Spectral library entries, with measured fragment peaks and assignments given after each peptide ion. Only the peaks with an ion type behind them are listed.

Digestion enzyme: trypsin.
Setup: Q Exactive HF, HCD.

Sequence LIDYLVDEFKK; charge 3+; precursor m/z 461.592
102.056	4	imm E
120.082	23	imm F
129.103	64	y1-18
130.087	10	y1-17
136.076	56	imm Y
147.114	17	y1
185.166	12	internal-LV-28
199.182	87	a2
201.125	7	internal-ID-28
213.160	4	internal-LV
215.104	5	internal-VD
217.083	2	internal-DE-28
227.176	18	b2
229.119	8	internal-ID
245.078	11	internal-DE
251.104	100	internal-DY-28
257.199	4	y2-18
267.160	2	y4-18^2
275.209	17	y2
276.172	17	internal-FK
279.099	48	internal-DY
328.189	4	internal-LVD
342.204	14	b3
344.146	11	internal-VDE
387.208	2	internal-EFK-18
392.150	3	internal-DEF
392.187	21	internal-IDY
405.213	2	internal-EFK
422.279	13	y3
457.233	3	internal-LVDE
477.271	5	a4
491.217	4	internal-VDEF
505.266	5	b4
533.310	4	y4-18
551.321	13	y4
578.799	4	y9^2
666.349	34	y5
747.408	2	y6-18
765.419	39	y6
878.501	30	y7
1041.573	6	y8
1156.594	6	y9
Est. probability: 99%

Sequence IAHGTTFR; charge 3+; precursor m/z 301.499
110.072	100	imm H
112.087	5	imm R-17
120.081	4	imm F
157.134	8	a2
158.092	10	y1-17
175.119	66	y1
359.686	16	y6^2
386.204	6	y7-18^2
395.202	4	y7^2
563.293	4	b6-18
564.277	4	y5-17
581.307	30	b6
Est. probability: 98%